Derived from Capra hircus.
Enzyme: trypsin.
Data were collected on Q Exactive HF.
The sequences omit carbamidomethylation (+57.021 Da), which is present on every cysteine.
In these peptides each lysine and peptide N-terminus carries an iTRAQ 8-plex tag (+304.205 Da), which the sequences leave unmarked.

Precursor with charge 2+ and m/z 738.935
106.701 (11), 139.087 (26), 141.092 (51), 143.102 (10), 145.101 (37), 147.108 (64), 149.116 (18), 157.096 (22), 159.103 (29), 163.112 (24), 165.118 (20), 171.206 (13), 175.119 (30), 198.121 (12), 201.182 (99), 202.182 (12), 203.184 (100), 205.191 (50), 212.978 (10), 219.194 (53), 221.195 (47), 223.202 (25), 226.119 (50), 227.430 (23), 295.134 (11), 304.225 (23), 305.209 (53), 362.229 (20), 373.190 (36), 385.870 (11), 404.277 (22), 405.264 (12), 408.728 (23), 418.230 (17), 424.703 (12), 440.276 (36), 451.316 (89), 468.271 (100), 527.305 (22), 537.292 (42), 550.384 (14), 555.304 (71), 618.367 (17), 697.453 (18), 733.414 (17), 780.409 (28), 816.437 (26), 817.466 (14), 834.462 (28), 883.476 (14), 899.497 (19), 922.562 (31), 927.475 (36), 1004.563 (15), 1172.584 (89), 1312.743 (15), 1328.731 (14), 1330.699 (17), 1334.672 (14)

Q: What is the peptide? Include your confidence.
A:
#1 YSPQFVK (prob. 95%)

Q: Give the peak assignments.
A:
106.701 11 ?
139.087 26 ?
141.092 51 ?
143.102 10 ?
145.101 37 ?
147.108 64 ?
149.116 18 ?
157.096 22 ?
159.103 29 ?
163.112 24 ?
165.118 20 ?
171.206 13 ?
175.119 30 ?
198.121 12 ?
201.182 99 ?
202.182 12 ?
203.184 100 ?
205.191 50 ?
212.978 10 ?
219.194 53 ?
221.195 47 ?
223.202 25 ?
226.119 50 ?
227.430 23 ?
295.134 11 ?
304.225 23 ?
305.209 53 tag ion
362.229 20 ?
373.190 36 ?
385.870 11 ?
404.277 22 ?
405.264 12 ?
408.728 23 ?
418.230 17 ?
424.703 12 ?
440.276 36 a1
451.316 89 y1
468.271 100 b1
527.305 22 a2
537.292 42 b2-H2O
550.384 14 y2
555.304 71 b2
618.367 17 ?
697.453 18 y3
733.414 17 ?
780.409 28 b4
816.437 26 ?
817.466 14 ?
834.462 28 ?
883.476 14 ?
899.497 19 ?
922.562 31 y5
927.475 36 b5
1004.563 15 ?
1172.584 89 ?
1312.743 15 ?
1328.731 14 ?
1330.699 17 ?
1334.672 14 ?

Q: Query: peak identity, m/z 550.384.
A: m/z 550.384 is identified as y2, representing the last 2 residues (VK), charge 1+.